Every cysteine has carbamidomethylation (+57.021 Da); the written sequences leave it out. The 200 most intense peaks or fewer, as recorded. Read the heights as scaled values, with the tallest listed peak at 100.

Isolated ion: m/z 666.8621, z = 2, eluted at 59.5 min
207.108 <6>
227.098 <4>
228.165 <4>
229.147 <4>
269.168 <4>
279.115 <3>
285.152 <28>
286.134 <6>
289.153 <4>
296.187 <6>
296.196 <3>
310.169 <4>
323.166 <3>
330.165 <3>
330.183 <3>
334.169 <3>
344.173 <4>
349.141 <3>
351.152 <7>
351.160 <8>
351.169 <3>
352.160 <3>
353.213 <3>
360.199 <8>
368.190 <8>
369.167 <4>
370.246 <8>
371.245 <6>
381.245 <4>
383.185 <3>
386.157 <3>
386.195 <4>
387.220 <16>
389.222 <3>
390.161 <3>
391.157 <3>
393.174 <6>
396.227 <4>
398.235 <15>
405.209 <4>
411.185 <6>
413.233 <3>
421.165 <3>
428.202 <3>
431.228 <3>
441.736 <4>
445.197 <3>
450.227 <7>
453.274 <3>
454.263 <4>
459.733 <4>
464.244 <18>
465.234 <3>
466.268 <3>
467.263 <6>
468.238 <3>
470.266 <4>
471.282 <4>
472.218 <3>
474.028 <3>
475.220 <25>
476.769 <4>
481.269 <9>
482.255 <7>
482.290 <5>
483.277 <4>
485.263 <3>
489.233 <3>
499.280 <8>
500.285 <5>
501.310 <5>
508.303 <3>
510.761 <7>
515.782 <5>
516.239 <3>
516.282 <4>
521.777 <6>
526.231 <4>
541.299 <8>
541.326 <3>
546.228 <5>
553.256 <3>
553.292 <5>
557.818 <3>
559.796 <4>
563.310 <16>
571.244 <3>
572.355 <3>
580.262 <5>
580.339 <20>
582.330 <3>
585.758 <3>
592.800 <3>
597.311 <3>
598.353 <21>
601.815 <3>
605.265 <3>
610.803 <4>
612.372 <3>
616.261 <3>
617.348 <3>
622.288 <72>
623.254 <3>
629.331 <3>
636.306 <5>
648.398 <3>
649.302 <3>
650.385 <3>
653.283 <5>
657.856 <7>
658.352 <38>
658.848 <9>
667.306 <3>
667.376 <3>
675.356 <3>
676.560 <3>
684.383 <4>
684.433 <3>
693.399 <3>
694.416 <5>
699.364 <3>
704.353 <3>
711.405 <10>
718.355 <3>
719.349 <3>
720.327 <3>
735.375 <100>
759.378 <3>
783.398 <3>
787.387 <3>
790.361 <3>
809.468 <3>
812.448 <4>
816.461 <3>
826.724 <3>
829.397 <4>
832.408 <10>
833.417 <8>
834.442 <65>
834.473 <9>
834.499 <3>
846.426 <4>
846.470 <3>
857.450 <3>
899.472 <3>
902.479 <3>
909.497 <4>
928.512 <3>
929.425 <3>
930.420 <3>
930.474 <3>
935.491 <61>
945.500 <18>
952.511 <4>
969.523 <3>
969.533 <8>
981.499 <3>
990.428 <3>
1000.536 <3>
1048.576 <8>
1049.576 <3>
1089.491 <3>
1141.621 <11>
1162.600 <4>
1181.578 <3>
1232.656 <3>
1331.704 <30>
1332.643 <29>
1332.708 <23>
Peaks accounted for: 360.20 y(3) +ANR, 475.22 y(4) +D, 622.29 y(5) +F, 735.38 y(6) +I, 368.19 y(6)^2+, 834.44 y(7) +V, 935.49 y(8) +T, 1048.58 y(9) +L, 1162.60 y(10) +N, 285.15 b(3) +LGN, 398.24 b(4) +L, 499.28 b(5) +T, 598.35 b(6) +V, 605.27 y(5)-17, 718.36 y(6)-17, 459.73 y(8)-17^2+, 515.78 y(9)-18^2+, 601.82 y(11)-17^2+, 481.27 b(5)-18, 482.26 b(5)-17, 580.34 b(6)-18, 694.42 b(7)-17, 657.86 precursor-18^2+, 658.35 precursor-17^2+, 1332.71 precursor, 500.29 b(5) iso1, 516.28 y(9)-18^2+ iso1, 658.85 precursor-17^2+ iso1, 1049.58 y(9) iso1
Assignment: LGNLTVIFDANR
ID confidence: confident
Alternative assignments: none
Formula: C59H97N17O18 | Calculated mass: 1331.7197 Da | Error: -7.6 ppm | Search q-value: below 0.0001 | Residues the ladder does not order: L1-G2, A10-R12

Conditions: Protease for the digest: trypsin.